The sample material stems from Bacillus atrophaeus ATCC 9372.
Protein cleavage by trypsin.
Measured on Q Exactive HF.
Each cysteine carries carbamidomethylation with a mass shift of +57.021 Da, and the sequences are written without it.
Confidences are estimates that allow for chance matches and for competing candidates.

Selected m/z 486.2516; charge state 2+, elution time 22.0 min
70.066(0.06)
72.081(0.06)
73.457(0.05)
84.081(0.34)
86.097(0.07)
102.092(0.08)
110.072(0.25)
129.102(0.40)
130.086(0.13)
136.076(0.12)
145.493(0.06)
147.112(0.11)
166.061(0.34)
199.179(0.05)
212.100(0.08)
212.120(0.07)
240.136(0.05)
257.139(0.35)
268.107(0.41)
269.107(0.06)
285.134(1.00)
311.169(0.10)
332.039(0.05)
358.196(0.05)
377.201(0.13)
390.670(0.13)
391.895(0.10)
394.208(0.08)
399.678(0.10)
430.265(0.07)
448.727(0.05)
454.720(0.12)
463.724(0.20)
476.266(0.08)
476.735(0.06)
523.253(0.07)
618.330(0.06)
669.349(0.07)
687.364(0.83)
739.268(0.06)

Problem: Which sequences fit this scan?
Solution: FHPNVTEK
ID confidence: near certain
Runners-up: -

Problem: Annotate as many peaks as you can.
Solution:
ion	m/z
y(1)	147.112
y(3)	377.201
y(4)	476.266
y(6)	687.364
b(2)	285.134
y(1)-H2O	129.102
y(1)-NH3	130.086
y(6)-H2O	669.349
a(2)	257.139
PN internal	212.100
PNV internal	311.169
P immonium	70.066
V immonium	72.081
K-NH3 immonium	84.081
H immonium	110.072

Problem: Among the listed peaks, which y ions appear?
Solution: y1, y3, y4 and y6.